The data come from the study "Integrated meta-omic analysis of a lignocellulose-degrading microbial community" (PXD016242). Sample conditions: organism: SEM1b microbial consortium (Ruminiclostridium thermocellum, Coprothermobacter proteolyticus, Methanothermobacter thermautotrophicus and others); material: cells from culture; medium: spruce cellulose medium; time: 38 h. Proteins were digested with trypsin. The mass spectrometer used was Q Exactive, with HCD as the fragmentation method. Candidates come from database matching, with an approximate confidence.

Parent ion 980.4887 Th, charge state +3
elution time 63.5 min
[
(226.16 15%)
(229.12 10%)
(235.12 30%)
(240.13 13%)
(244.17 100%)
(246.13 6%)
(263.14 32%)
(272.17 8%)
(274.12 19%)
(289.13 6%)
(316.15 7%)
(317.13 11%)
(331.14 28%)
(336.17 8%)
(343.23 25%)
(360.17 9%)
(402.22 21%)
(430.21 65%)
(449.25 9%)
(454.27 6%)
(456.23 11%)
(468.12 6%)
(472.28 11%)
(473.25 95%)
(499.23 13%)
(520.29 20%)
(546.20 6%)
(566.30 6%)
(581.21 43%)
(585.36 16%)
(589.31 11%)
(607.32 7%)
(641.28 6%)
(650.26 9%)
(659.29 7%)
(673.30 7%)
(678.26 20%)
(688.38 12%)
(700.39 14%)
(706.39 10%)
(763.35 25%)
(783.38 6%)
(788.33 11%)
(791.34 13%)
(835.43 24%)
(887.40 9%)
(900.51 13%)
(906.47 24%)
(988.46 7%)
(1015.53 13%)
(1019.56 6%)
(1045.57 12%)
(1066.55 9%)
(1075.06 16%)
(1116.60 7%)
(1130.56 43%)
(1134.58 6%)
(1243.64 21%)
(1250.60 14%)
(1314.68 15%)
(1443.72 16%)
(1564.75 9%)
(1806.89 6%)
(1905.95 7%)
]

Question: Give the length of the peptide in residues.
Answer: 27 amino acid residues.

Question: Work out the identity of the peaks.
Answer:
244.17 y2
430.21 b4
581.21 b5
1130.56 y10
235.12 int. PH
331.14 b3
343.23 y3
763.35 a7
402.22 a4
1243.64 y11
520.29 int. PHTLA
678.26 b6
274.12 b2
1443.72 y13
585.36 y5
1075.06 y20²⁺
226.16 y2-H2O
1314.68 y12
700.39 y6
1015.53 y9
900.51 y8
791.34 b7
472.28 y4
317.13 int. C(cam)GV
229.12 int. VE
449.25 int. IPHT
650.26 a6
1066.55 y20-NH3²⁺
336.17 int. PHT
607.32 int. PHTLAS
316.15 int. SVE
454.27 y4-H2O
468.12 int. C(cam)GVC(triox)
246.13 a2

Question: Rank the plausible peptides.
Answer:
1) IC(cam)GVC(triox)PIPHTLASVEAIDDSLDIEVPK (strong, 90%)

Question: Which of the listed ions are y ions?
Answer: y2, y3, y4, y5, y6, y8, y9, y10, y11, y12, y13 and y20.